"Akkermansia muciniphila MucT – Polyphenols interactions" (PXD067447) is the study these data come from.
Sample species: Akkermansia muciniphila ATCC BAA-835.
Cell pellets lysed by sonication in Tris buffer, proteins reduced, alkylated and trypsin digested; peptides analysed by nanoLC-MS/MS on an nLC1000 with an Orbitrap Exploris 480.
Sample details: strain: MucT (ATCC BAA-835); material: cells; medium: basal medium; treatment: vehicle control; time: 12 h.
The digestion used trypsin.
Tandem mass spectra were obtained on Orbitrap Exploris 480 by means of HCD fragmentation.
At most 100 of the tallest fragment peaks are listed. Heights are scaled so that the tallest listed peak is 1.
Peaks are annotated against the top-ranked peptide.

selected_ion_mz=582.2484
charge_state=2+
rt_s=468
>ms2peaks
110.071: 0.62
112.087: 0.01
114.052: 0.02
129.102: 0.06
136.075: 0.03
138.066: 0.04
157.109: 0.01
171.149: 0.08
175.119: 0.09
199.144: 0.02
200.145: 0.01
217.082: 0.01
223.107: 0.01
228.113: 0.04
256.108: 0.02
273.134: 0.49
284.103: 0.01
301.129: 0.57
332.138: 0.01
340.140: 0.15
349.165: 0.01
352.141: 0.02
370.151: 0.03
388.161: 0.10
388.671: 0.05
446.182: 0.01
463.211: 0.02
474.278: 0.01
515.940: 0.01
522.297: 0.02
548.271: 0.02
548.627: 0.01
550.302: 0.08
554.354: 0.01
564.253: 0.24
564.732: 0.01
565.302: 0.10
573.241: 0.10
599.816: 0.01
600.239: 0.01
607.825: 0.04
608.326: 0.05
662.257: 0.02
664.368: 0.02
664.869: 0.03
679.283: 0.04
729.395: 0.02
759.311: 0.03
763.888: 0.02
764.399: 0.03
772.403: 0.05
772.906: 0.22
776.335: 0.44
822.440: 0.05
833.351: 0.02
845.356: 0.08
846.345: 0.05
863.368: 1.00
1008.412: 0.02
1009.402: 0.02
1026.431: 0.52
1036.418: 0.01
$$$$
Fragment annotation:
m/z 175.119: y1
m/z 349.165: y2
m/z 463.211: y3
m/z 564.253: y4
m/z 679.283: y5
m/z 776.335: y6
m/z 388.671: y6^2
m/z 863.368: y7
m/z 1026.431: y8
m/z 301.129: b2
m/z 388.161: b3
m/z 600.239: b5
m/z 157.109: y1-H2O
m/z 332.138: y2-NH3
m/z 446.182: y3-NH3
m/z 662.257: y5-NH3
m/z 759.311: y6-NH3
m/z 845.356: y7-H2O
m/z 846.345: y7-NH3
m/z 1008.412: y8-H2O
m/z 1009.402: y8-NH3
m/z 370.151: b3-H2O
m/z 273.134: a2
m/z 573.241: precursor-H2O^2
m/z 217.082: int. DT
m/z 110.071: H immonium
m/z 112.087: R-NH3 immonium
m/z 136.075: Y immonium
Best match: HYSPDTNC[+71.0371]R
Posterior probability: 90%
Modified residues: propionamide on C8 | Monoisotopic mass: 1162.4826 Da | Explained intensity: 77% | Backbone bonds with an ion: 8 of 8 | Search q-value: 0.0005 | From protein: site-specific DNA-methyltransferase (adenine-specific) (Amuc_1521, B2ULF5) | Neutral mass: 1162.482 Da | Stretches of unproven order: none